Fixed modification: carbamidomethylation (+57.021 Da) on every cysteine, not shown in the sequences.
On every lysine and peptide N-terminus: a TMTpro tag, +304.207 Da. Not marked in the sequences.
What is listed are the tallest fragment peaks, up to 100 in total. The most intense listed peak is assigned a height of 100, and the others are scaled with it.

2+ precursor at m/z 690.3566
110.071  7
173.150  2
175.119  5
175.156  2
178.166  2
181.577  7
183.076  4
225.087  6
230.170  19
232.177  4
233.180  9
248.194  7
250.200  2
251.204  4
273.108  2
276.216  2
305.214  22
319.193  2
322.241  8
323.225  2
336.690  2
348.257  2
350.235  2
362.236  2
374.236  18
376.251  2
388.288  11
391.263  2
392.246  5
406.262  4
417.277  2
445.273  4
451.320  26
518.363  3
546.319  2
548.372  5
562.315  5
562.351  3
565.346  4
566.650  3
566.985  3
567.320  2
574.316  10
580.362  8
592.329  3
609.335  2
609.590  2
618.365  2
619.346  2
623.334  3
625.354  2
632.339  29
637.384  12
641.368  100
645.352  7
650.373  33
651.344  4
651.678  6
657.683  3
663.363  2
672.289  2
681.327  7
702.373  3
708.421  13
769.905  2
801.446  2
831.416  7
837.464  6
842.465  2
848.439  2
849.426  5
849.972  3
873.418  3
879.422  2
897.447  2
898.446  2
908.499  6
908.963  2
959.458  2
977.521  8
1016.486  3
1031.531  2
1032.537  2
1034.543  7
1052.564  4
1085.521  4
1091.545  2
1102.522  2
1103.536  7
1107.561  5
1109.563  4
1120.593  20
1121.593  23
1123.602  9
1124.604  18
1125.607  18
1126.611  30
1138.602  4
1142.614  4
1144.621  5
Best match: S[Phospho]AEAGEK - firm
Chemical formula: C43[13C]14H97N10[15N]4O22P; Calculated mass: 1378.6991 Da; Error: -0.3 ppm; Matched intensity: 32%; Bonds covered: 6 of 6; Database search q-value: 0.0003; Source protein: Intermembrane lipid transfer protein VPS13C (Vps13c, Q8BX70); Position in protein: 463-469; Observed mass: 1378.699 Da; Order not fixed by the main ion series: none
Fragment assignments:
451.320 y1+
580.362 y2+
637.384 y3+
708.421 y4+
837.464 y5+
908.499 y6+
672.289 b3+
562.351 y2-H2O+
445.273 b2-H3PO4+
574.316 b3-H3PO4+
645.352 b4-H3PO4+
702.373 b5-H3PO4+
831.416 b6-H3PO4+
641.368 precursor-H3PO4++
305.214 intact tag

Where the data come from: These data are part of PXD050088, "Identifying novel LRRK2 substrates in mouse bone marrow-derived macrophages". Species of origin: Mus musculus. The study asks how the Parkinson's disease-linked LRRK2 G2019S variant, and a kinase-dead D1994A mutant, change LRRK2 substrate phosphorylation in mouse bone marrow-derived macrophages after lysosomal damage. Wild-type and mutant macrophages, untreated or treated with LLOMe, were compared by TMTpro 16-plex proteomics and phosphoproteomics with four replicates per condition. Proteins were cut into peptides with trypsin. MS instrument: Orbitrap Eclipse | fragmentation: HCD.